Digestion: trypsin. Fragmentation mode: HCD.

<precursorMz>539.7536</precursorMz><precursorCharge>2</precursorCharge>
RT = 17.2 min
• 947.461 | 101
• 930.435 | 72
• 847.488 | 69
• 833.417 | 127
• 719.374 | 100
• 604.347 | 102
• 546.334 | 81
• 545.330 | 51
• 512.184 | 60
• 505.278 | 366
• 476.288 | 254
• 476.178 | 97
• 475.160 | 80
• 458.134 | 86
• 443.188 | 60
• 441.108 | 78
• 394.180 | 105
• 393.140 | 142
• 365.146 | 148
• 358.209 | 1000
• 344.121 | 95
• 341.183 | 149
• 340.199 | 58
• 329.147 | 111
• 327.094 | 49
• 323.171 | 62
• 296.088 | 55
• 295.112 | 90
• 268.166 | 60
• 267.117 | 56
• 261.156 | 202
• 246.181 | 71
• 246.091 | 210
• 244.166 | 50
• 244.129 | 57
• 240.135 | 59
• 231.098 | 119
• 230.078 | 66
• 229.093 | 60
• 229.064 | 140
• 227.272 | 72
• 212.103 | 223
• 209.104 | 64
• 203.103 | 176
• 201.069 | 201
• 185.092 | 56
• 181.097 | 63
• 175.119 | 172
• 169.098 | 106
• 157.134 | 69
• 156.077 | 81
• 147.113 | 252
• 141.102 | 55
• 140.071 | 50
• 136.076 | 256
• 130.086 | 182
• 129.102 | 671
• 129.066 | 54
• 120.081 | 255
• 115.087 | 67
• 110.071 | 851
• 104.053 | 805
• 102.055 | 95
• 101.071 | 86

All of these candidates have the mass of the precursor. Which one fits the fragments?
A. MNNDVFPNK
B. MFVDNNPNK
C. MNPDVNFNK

Candidate A, MNNDVFPNK. In terms of matched b and y ions, the counts are 10 for A, 4 for B and 5 for C.

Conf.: very high, 99%
Fragment ions: 104.053 [M immonium], 120.081 [F immonium], 129.102 [y1-H2O], 130.086 [y1-NH3], 147.113 [y1], 212.103 [int PN], 229.064 [b2-NH3], 229.093 [int NN], 230.078 [int ND], 244.129 [y2-NH3], 246.091 [b2], 261.156 [y2], 329.147 [int NDV], 340.199 [y3-H2O], 341.183 [y3-NH3], 344.121 [int NND], 358.209 [y3], 443.188 [int NNDV], 458.134 [b4-NH3], 475.160 [b4], 505.278 [y4], 604.347 [y5], 719.374 [y6], 833.417 [y7], 930.435 [y8-NH3], 947.461 [y8]